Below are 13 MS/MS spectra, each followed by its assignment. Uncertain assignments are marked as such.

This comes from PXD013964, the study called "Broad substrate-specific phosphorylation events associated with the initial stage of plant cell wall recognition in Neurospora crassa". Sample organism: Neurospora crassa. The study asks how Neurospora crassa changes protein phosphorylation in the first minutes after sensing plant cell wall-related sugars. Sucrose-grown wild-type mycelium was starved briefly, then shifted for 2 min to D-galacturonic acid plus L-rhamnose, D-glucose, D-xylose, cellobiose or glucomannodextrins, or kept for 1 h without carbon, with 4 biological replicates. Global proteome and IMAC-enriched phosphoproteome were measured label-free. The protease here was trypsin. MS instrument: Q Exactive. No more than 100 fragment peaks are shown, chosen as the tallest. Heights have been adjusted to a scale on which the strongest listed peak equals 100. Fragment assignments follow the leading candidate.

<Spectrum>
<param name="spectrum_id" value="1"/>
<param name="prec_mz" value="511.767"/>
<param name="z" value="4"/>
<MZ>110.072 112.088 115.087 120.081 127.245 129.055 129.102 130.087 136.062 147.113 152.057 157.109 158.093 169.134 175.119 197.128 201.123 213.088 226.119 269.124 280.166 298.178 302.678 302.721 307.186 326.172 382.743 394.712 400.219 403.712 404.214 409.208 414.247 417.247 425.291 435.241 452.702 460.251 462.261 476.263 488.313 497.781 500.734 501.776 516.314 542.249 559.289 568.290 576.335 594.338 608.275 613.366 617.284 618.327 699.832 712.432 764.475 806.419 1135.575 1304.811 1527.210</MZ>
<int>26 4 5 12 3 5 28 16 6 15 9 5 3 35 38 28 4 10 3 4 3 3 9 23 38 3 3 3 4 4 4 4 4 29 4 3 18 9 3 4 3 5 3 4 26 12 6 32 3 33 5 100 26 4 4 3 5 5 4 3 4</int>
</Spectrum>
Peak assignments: 613.366 is y5; 307.186 is y5++; 175.119 is y1; 169.134 is int. VP-CO; 594.338 is b5-H3PO4; 568.290 is b10-H3PO4++; 417.247 is y3; 197.128 is int. VP; 617.284 is b10++; 516.314 is y4; 452.702 is b7++; 542.249 is int. PDLTD; 213.088 is int. PD; 460.251 is b8-H3PO4++; 806.419 is b7-H3PO4; 608.275 is b10-H2O++; 157.109 is y1-H2O; 400.219 is y3-NH3; 112.088 is imm. R-NH3; 414.247 is b3; 1135.575 is b10-H3PO4; 403.712 is b7-H3PO4++; 500.734 is b8-NH3++; 712.432 is y6; 158.093 is y1-NH3; 326.172 is int. PDL; 298.178 is y5-H2O++
Interpretation: KREPT[Phospho]PDLTDVVPVIER
Match confidence: 0.99
Intensity explained: 67%
Observed mass: 2043.039 Da

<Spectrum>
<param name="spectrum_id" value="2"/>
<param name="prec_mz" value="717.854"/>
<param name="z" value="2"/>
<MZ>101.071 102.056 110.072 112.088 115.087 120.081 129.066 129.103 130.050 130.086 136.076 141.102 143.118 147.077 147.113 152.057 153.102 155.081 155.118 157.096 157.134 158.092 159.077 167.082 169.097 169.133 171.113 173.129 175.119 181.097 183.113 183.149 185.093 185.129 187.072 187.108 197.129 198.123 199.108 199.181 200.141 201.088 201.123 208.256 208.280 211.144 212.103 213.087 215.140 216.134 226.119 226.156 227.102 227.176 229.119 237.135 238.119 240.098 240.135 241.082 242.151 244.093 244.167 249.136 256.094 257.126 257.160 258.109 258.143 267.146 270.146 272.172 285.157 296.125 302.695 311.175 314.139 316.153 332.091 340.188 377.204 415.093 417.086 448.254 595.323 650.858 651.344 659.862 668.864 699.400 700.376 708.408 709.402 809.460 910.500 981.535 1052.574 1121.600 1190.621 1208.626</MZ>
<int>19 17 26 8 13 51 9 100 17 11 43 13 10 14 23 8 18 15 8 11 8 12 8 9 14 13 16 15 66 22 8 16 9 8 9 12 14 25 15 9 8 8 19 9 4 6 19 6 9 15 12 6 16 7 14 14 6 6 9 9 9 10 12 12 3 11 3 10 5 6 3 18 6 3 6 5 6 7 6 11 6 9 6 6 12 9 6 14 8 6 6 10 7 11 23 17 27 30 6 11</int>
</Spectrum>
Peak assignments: 175.119 is y1; 120.081 is imm. F; 1121.600 is y11-H3PO4; 1052.574 is y10; 198.123 is b2-H2O; 910.500 is y8; 981.535 is y9; 199.108 is b2-NH3; 216.134 is b2; 595.323 is y5; 158.092 is y1-NH3; 1208.626 is y12-H3PO4; 809.460 is y7; 708.408 is y6; 112.088 is imm. R-NH3; 668.864 is precursor-H3PO4++; 448.254 is y4; 285.157 is b3-H3PO4; 257.160 is y2-NH3
Interpretation: KSS[Phospho]AATTLFSSVR
Match confidence: 0.98
Intensity explained: 27%
Observed mass: 1433.693 Da

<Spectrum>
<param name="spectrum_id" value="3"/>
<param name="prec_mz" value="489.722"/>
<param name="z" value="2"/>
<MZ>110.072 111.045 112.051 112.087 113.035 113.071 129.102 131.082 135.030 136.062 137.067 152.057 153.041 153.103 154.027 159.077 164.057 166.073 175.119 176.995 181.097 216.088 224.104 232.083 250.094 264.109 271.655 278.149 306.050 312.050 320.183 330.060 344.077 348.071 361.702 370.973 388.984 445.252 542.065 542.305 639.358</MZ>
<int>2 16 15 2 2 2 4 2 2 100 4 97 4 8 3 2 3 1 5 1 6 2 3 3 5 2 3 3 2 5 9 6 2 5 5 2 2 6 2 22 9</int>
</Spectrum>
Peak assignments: 542.305 is y5; 639.358 is y6; 320.183 is y6++; 445.252 is y4; 361.702 is y7-H3PO4++; 175.119 is y1; 271.655 is y5++; 131.082 is a2; 159.077 is b2; 112.087 is imm. R-NH3
Interpretation: AST[Phospho]PPAQAR
Match confidence: 0.98
Intensity explained: 17%
Observed mass: 977.429 Da

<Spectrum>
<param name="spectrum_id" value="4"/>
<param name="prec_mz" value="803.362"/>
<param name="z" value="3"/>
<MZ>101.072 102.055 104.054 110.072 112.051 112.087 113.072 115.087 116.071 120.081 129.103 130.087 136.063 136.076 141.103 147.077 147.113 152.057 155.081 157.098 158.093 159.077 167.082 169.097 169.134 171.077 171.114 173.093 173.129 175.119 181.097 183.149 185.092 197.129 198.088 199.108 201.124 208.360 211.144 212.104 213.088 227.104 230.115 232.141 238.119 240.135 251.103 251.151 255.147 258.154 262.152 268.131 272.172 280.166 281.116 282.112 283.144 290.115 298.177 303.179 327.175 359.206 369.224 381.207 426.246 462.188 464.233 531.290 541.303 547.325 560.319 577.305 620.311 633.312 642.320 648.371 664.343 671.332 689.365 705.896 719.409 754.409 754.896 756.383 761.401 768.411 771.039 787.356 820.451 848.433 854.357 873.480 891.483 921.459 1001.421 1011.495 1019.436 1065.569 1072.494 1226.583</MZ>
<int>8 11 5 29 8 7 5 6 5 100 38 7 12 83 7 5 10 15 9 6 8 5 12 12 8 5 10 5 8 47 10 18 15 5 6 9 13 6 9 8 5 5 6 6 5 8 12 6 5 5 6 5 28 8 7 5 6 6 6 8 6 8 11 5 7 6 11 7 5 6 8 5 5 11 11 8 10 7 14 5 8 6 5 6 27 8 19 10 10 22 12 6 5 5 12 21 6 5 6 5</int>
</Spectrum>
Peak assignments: 120.081 is imm. F; 136.076 is imm. Y; 175.119 is y1; 761.401 is y7; 848.433 is y8; 1011.495 is y9; 1001.421 is b9-H2O; 854.357 is b8-H2O; 464.233 is y4; 664.343 is y6; 280.166 is int. PSI-H2O; 158.093 is y1-NH3; 112.087 is imm. R-NH3; 426.246 is b4-H3PO4; 262.152 is y2; 1019.436 is b9; 290.115 is int. AMS; 298.177 is int. PSI; 327.175 is b3-H3PO4; 577.305 is y5; 1226.583 is y12; 258.154 is b2; 921.459 is b9-H3PO4; 104.054 is imm. M; 381.207 is y7++
Interpretation: RTS[Phospho]VFGGSFYGSAYSPSIAMSR
Match confidence: 0.80
Competing matches: RT[Phospho]SVFGGSFYGSAYSPSIAMSR (prob. 0.15)
Localization is not certain.
Observed mass: 2407.064 Da

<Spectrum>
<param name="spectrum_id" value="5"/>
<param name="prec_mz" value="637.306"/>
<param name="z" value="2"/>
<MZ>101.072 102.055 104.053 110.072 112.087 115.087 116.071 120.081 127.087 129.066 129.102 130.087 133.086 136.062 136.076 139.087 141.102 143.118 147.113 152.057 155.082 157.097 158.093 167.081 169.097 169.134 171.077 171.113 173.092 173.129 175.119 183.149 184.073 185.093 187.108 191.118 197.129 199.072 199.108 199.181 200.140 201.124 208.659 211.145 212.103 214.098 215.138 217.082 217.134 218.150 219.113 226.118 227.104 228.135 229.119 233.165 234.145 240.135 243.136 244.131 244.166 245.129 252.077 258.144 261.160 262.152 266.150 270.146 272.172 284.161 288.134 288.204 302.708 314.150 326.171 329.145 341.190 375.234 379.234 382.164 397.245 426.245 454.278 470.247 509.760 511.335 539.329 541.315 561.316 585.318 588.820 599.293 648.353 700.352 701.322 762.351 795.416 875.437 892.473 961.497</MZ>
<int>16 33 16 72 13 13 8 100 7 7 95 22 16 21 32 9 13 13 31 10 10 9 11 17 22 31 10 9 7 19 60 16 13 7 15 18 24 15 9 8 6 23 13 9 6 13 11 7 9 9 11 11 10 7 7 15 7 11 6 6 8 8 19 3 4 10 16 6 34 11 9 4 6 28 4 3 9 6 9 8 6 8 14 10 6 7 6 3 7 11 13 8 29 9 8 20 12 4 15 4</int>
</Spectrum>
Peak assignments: 120.081 is imm. F; 175.119 is y1; 648.353 is y5; 197.129 is b2-H2O; 892.473 is y7; 112.087 is imm. R-NH3; 795.416 is y6; 215.138 is b2; 284.161 is b3-H3PO4; 158.093 is y1-NH3; 262.152 is y2; 245.129 is y2-NH3; 561.316 is y4; 375.234 is y3; 875.437 is y7-NH3; 961.497 is y8-H3PO4
Interpretation: LTS[Phospho]PFSWLSR
Match confidence: 0.85
Competing matches: LT[Phospho]SPFSWLSR (prob. 0.05)
Localization is not certain.
Intensity explained: 22%
Observed mass: 1272.597 Da

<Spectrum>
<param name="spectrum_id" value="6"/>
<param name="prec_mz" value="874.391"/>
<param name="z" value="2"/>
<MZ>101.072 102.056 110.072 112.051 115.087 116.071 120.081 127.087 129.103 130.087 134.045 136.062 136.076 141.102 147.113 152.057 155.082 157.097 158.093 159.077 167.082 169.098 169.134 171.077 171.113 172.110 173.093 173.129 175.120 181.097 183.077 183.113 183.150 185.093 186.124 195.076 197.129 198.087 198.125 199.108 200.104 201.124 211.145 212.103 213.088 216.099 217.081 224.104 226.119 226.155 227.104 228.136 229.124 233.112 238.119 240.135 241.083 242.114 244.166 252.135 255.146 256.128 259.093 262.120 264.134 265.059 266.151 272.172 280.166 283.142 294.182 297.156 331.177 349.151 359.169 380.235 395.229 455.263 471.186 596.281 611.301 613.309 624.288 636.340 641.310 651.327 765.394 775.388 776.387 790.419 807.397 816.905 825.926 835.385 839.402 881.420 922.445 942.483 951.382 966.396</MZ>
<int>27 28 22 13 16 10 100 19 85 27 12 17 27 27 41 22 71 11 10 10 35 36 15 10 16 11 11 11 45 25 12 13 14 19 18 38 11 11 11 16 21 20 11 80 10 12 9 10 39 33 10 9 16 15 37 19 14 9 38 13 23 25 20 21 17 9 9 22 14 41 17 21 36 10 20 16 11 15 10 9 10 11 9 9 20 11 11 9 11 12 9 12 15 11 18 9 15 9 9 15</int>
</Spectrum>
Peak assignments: 120.081 is imm. F; 129.103 is y1-H2O; 147.113 is y1; 130.087 is y1-NH3; 262.120 is b2; 839.402 is y7; 294.182 is y2; 395.229 is y3; 651.327 is y12-H3PO4++; 611.301 is y5; 349.151 is b3
Interpretation: FNSPGPKT[Phospho]PMTDTFK
Match confidence: 0.90
Intensity explained: 18%
Observed mass: 1746.767 Da

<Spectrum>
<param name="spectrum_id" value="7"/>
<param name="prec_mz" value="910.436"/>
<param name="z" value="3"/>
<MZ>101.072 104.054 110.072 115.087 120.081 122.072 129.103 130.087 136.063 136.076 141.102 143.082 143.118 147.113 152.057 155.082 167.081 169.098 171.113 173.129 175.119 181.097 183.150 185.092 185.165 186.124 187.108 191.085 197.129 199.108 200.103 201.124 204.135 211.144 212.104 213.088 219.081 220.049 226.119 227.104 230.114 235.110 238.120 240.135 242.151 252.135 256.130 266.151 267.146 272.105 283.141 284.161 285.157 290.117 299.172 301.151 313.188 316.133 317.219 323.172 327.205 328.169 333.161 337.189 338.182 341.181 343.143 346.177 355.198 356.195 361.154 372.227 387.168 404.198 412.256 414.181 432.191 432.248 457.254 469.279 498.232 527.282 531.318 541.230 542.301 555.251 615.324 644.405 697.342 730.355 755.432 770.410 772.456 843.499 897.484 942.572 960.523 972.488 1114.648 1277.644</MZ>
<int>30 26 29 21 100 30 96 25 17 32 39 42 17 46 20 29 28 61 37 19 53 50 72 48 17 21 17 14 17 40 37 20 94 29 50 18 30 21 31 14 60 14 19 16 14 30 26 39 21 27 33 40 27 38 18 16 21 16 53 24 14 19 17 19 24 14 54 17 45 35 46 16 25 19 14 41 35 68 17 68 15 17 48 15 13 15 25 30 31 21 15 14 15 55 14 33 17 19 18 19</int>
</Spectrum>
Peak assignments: 120.081 is imm. F; 129.103 is y1-H2O; 204.135 is y2; 432.248 is y4; 230.114 is b3; 843.499 is y8; 343.143 is b4-H2O; 317.219 is y3; 212.104 is b3-H2O; 531.318 is y5; 361.154 is b4; 147.113 is y1; 355.198 is int. APSV; 143.082 is b2; 414.181 is b5-H2O; 284.161 is int. PSV; 266.151 is int. PSV-H2O; 290.117 is int. ASM; 432.191 is b5; 942.572 is y9; 697.342 is b8-H2O; 101.072 is imm. Q; 644.405 is y6; 272.105 is int. ASM-H2O; 104.054 is imm. M; 256.130 is int. APS; 387.168 is int. SMAP; 130.087 is y1-NH3; 115.087 is a2; 313.188 is int. AQI; 186.124 is y2-H2O; 972.488 is y18++; 238.120 is int. APS-H2O; 404.198 is a5; 328.169 is int. PTF-H2O; 1114.648 is y11; 299.172 is int. VAQ; 187.108 is y2-NH3; 346.177 is int. PTF; 333.161 is a4; 772.456 is y7; 755.432 is y7-NH3; 412.256 is int. VAQI; 242.151 is int. AVA
Interpretation: AASMAPSVAPTFS[Phospho]TTDTAVAQIVDIGK
Match confidence: 0.25
Competing matches: AASMAPSVAPTFSTT[Phospho]DTAVAQIVDIGK (prob. 0.25); AASMAPSVAPTFST[Phospho]TDTAVAQIVDIGK (prob. 0.20); AASMAPSVAPT[Phospho]FSTTDTAVAQIVDIGK (prob. 0.10)
Localization is not certain.
Observed mass: 2728.286 Da

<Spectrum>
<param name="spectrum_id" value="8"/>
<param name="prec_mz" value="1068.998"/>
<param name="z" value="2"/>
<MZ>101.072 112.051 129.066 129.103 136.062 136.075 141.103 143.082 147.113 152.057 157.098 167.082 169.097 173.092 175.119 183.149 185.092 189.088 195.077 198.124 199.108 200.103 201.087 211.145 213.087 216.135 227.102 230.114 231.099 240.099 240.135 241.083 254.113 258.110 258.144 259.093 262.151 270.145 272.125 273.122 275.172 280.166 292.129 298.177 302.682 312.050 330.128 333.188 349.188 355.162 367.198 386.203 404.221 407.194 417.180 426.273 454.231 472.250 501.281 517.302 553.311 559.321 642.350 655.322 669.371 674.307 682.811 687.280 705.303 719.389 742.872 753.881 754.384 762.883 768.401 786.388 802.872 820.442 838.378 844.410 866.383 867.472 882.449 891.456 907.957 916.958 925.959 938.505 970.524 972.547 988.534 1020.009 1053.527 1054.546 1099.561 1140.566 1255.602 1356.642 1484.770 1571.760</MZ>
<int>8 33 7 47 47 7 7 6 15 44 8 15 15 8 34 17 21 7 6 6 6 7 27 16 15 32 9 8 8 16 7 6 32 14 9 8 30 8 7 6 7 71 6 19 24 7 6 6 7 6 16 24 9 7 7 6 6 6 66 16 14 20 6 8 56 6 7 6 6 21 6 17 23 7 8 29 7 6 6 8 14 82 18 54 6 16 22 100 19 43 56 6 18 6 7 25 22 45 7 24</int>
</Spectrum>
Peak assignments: 938.505 is y10; 867.472 is y9; 280.166 is int. PLS-H2O; 501.281 is y5; 669.371 is y7; 891.456 is y18++; 1356.642 is y14; 175.119 is y1; 262.151 is y2; 786.388 is y16++; 1140.566 is y12; 1571.760 is y16; 925.959 is y19-H3PO4++; 1255.602 is y13; 298.177 is int. PLS; 882.449 is y18-H2O++; 1053.527 is y11; 367.198 is int. APTP; 258.110 is b3-H3PO4; 404.221 is y4; 270.145 is int. APT; 230.114 is int. AAS; 189.088 is b2; 240.135 is int. APA; 426.273 is int. PLSK; 742.872 is y15++; 1020.009 is precursor-H3PO4++; 333.188 is y3; 642.350 is int. PLSKTD; 355.162 is b4-H3PO4
Interpretation: TSS[Phospho]PLSKTDSDAPTPAPAASR
Match confidence: 0.98
Intensity explained: 45%
Observed mass: 2135.981 Da

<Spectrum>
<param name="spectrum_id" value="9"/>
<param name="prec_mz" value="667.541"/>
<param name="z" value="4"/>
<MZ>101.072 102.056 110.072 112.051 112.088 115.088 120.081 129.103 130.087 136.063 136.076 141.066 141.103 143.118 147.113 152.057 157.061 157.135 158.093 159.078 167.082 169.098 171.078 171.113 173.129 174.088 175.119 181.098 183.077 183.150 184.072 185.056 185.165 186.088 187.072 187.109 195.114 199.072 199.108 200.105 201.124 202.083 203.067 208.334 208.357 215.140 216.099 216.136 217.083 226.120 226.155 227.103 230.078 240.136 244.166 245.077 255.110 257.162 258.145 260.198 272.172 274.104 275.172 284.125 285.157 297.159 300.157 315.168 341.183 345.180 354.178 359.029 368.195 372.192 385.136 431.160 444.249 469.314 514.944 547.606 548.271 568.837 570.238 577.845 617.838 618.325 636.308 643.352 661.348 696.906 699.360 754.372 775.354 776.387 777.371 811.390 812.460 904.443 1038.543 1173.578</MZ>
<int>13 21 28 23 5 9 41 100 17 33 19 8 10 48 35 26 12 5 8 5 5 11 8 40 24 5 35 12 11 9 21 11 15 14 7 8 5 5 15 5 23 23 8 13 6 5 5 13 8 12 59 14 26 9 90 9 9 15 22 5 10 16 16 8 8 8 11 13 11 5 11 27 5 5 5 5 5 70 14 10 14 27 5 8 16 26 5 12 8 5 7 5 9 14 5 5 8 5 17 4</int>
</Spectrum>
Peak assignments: 129.103 is y1-H2O; 147.113 is y1; 110.072 is imm. H; 230.078 is b2; 202.083 is a2; 258.145 is y2-NH3; 102.056 is imm. E; 130.087 is y1-NH3; 275.172 is y2; 257.162 is y2-H2O; 548.271 is y5; 776.387 is y7; 101.072 is imm. Q; 643.352 is y6-H2O; 661.348 is y6; 372.192 is y3-H2O
Interpretation: NDESDALLGEHGDATS[Phospho]AKDIASDQK
Match confidence: 0.40
Competing matches: NDESDALLGEHGDAT[Phospho]SAKDIASDQK (prob. 0.25); NDES[Phospho]DALLGEHGDATSAKDIASDQK (prob. 0.25)
Localization is not certain.
Observed mass: 2666.135 Da

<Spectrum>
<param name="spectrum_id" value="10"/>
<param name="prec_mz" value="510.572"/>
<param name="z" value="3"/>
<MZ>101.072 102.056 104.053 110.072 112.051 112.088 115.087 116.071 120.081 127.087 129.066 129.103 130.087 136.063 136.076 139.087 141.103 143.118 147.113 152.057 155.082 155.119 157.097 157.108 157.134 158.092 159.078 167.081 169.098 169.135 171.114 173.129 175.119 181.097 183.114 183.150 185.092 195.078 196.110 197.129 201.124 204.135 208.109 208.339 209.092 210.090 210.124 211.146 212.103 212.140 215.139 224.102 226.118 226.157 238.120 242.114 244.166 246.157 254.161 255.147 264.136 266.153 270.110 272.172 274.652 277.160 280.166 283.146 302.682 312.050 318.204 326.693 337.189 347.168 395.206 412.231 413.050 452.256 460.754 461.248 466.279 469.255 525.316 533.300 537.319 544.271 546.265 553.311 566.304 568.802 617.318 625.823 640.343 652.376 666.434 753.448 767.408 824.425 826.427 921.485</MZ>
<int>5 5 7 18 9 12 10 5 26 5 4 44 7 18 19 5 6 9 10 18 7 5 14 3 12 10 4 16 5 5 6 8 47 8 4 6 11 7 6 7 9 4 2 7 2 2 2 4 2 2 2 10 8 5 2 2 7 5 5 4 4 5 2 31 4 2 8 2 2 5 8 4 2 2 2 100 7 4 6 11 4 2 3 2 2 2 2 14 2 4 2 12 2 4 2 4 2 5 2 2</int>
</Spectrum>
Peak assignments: 175.119 is y1; 136.076 is imm. Y; 167.081 is b2-H2O; 157.097 is a2; 553.311 is y4; 112.088 is imm. R-NH3; 461.248 is y8++; 185.092 is b2; 224.102 is b3-H2O; 158.092 is y1-NH3; 824.425 is y7; 466.279 is y3; 652.376 is y5; 326.693 is y5++; 157.108 is y1-H2O; 767.408 is y6; 242.114 is b3; 270.110 is int. PGD; 277.160 is y4++; 921.485 is y8
Interpretation: SPGSLS[Phospho]PGDVSYKR
Match confidence: 0.45
Competing matches: S[Phospho]PGSLSPGDVSYKR (prob. 0.30); SPGS[Phospho]LSPGDVSYKR (prob. 0.25)
Localization is not certain.
Observed mass: 1528.694 Da

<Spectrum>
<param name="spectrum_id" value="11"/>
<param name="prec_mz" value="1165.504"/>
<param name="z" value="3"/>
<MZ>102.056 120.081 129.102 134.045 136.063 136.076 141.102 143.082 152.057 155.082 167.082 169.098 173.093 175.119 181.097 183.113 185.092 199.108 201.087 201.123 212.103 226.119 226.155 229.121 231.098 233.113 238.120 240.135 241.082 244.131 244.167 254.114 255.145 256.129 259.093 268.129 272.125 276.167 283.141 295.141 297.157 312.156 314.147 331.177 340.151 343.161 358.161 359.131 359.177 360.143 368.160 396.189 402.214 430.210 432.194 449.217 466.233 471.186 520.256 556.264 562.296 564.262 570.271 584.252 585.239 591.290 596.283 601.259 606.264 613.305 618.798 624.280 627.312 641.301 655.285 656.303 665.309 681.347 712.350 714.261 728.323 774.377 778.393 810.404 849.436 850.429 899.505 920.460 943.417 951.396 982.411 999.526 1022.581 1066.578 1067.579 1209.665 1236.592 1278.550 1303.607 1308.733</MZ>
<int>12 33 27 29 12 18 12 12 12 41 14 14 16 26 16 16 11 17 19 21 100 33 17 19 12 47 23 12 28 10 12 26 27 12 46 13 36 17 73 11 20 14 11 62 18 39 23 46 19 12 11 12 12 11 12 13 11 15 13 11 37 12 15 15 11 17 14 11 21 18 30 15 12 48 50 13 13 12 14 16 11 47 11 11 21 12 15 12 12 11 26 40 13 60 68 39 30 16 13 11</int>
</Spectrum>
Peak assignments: 774.377 is y7; 999.526 is y9; 1209.665 is y11; 343.161 is b4-H2O; 562.296 is y5; 272.125 is b3-H2O; 175.119 is y1; 276.167 is y2; 1303.607 is y25-H3PO4++; 102.056 is imm. E; 1308.733 is y12
Interpretation: STTAAEETPAALS[Phospho]DDGEDDDDVPLPKPDAQSTR
Match confidence: 0.50
Competing matches: STTAAEET[Phospho]PAALSDDGEDDDDVPLPKPDAQSTR (prob. 0.25); S[Phospho]TTAAEETPAALSDDGEDDDDVPLPKPDAQSTR (prob. 0.10)
Localization is not certain.
Observed mass: 3493.490 Da

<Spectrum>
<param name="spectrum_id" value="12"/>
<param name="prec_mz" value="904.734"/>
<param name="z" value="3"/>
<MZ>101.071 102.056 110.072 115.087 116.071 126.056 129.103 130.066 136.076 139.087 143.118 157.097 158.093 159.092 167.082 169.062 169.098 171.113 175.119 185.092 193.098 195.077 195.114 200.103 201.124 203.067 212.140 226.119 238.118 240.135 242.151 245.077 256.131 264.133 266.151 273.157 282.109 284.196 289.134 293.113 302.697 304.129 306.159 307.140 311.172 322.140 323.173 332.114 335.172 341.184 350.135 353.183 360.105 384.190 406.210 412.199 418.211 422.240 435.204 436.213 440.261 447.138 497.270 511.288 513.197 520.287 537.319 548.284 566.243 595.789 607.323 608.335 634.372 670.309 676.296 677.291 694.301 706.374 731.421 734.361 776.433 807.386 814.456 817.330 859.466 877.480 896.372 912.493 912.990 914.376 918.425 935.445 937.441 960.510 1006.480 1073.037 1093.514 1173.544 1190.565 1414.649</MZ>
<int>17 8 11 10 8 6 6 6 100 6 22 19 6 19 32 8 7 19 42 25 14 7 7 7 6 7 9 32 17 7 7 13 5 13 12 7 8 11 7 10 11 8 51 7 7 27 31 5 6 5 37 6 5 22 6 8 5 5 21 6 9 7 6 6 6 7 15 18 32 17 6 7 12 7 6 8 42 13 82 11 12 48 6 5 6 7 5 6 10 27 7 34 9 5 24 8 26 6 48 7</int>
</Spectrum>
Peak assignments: 306.159 is y2; 807.386 is y6; 1190.565 is y10; 175.119 is y1; 694.301 is y5; 935.445 is y7; 566.243 is y4; 1093.514 is y9; 1006.480 is y8; 384.190 is int. PSAQ; 143.118 is a2; 435.204 is y3; 171.113 is b2; 101.071 is imm. Q; 238.118 is int. PSA-H2O; 595.789 is y10++; 266.151 is int. PPA; 776.433 is b9-H3PO4; 284.196 is b3; 102.056 is imm. E; 877.480 is b10-H3PO4; 289.134 is y2-NH3; 447.138 is int. SDED; 608.335 is b7-H3PO4; 918.425 is y7-NH3; 1173.544 is y10-NH3; 158.093 is y1-NH3; 676.296 is y5-H2O; 497.270 is int. PSAQL; 511.288 is b6-H3PO4; 256.131 is int. PSA; 360.105 is int. DED
Interpretation: GILSAS[Phospho]PPATTSDEDPSAQLQMEMR
Match confidence: 0.80
Competing matches: GILS[Phospho]ASPPATTSDEDPSAQLQMEMR (prob. 0.15)
Localization is not certain.
Observed mass: 2711.180 Da

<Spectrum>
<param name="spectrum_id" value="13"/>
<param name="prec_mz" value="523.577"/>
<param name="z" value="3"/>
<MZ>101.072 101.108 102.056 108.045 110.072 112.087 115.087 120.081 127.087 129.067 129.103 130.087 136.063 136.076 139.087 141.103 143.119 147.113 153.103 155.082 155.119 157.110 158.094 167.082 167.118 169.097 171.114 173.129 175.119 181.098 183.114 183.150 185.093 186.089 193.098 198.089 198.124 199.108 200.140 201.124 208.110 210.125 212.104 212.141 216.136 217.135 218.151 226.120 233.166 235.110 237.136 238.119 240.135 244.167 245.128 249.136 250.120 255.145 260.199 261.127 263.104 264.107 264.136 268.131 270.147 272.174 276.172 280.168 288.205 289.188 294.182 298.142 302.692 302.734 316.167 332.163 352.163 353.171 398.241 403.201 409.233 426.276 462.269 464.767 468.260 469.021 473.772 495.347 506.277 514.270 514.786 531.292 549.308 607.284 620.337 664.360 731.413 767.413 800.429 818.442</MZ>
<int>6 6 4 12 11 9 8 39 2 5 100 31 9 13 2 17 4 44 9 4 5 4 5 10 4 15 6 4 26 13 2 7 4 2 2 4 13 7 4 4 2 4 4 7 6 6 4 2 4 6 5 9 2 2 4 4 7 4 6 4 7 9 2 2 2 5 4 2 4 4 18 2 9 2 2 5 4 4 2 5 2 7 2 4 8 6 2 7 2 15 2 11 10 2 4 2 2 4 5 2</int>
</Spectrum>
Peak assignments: 129.103 is y1-H2O; 147.113 is y1; 120.081 is imm. F; 130.087 is y1-NH3; 136.076 is imm. Y; 549.308 is y5; 167.082 is b2-H3PO4; 468.260 is y9++; 101.108 is imm. K; 332.163 is int. APY; 403.201 is int. APYA; 620.337 is y6; 289.188 is y3; 218.151 is y2; 212.104 is int. GPG; 767.413 is y7; 200.140 is y2-H2O; 201.124 is y2-NH3; 316.167 is int. APF; 226.120 is int. AGP; 607.284 is b8-H3PO4
Interpretation: S[Phospho]PSAGPGAPFAPYAAK
Match confidence: 0.70
Competing matches: SPS[Phospho]AGPGAPFAPYAAK (prob. 0.30)
Localization is not certain.
Observed mass: 1567.709 Da